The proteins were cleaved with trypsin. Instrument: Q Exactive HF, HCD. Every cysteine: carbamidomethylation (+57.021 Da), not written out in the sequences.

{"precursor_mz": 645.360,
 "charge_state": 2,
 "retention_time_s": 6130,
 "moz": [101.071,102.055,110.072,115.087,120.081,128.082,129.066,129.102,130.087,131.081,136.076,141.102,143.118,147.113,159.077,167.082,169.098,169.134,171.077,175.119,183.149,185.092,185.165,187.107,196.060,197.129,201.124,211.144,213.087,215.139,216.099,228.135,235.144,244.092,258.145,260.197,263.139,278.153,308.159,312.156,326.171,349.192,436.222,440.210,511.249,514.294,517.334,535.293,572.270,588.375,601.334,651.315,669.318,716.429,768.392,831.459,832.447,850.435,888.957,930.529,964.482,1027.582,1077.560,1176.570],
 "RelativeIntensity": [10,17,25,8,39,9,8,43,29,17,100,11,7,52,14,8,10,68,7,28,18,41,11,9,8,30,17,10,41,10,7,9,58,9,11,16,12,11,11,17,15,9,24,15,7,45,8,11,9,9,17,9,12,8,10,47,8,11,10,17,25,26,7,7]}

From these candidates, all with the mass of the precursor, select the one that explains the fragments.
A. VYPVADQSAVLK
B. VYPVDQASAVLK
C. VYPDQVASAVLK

Candidate B. Counting the matched b and y ions gives 8 for A, 10 for B and 8 for C.

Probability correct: 99%
Peak assignments:
101.071  immonium Q
129.102  y1-H2O
130.087  y1-NH3
136.076  immonium Y
147.113  y1
235.144  a2
258.145  int. SAV
260.197  y2
263.139  b2
312.156  int. PVD
511.249  int. PVDQA
514.294  y10^2
517.334  y5
588.375  y6
716.429  y7
831.459  y8
930.529  y9
1027.582  y10
Probable co-eluting peptide: DPLNDTVVSAMK [z=2] - b2 213.087, y2 278.153, b3 326.171, y3 349.192, y4 436.222, y5 535.293, y8 850.435, y9 964.482, y10 1077.560